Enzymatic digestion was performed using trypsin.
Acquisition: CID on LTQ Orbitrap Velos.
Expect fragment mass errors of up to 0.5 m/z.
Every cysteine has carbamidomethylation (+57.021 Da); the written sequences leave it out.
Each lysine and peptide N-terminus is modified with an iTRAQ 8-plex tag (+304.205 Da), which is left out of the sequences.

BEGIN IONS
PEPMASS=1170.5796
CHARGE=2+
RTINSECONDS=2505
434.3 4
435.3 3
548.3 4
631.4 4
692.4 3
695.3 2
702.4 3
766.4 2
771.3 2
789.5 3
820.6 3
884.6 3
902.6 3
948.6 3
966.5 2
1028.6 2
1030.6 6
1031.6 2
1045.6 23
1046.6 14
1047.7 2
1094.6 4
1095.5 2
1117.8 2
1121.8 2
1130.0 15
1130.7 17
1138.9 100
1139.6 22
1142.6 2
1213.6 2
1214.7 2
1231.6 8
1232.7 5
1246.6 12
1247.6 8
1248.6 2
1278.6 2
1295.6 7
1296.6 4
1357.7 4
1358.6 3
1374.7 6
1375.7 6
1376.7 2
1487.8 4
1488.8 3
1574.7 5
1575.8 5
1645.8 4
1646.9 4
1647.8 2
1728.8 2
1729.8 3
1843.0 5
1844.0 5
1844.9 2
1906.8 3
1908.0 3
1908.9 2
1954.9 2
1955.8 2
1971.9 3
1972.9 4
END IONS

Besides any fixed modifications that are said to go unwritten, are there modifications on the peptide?
Yes, list oxidation on M3.

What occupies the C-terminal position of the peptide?
Arginine, symbol R.

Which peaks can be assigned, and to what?
* 435.3 = y3 +LFR
* 692.4 = y5 +QE
* 820.6 = y6 +Q
* 1045.6 = y8 +PQ
* 1246.6 = y10 +SN
* 1487.8 = y12 +LQ
* 1574.7 = y13 +S
* 1645.8 = y14 +A
* 1906.8 = y16 +NM(ox)
* 434.3 = b1 +E
* 548.3 = b2 +N
* 695.3 = b3 +M(ox)
* 766.4 = b4 +A
* 966.5 = b6 +SL
* 1094.6 = b7 +Q
* 1295.6 = b9 +SN
* 1142.6 = y9-NH3
* 1357.7 = y11-NH3
* 1278.6 = b9-NH3
* 1375.7 = b10-NH3
* 1046.6 = y8 M+1
* 1095.5 = b7 M+1
* 1247.6 = y10 M+1
* 1296.6 = b9 M+1
* 1358.6 = y11-NH3 M+1
* 1376.7 = b10-NH3 M+1
* 1488.8 = y12 M+1
* 1575.8 = y13 M+1
* 1646.9 = y14 M+1

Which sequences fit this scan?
{"ENM(ox)ASLQSNPQQQELFR": "99%"}

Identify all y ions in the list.
y3, y5, y6, y8, y10, y12, y13, y14 and y16.

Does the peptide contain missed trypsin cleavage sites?
No missed sites.

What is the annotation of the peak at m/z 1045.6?
The ion at m/z 1045.6 is y8, corresponding to the last 8 residues (PQQQELFR), charge 1+.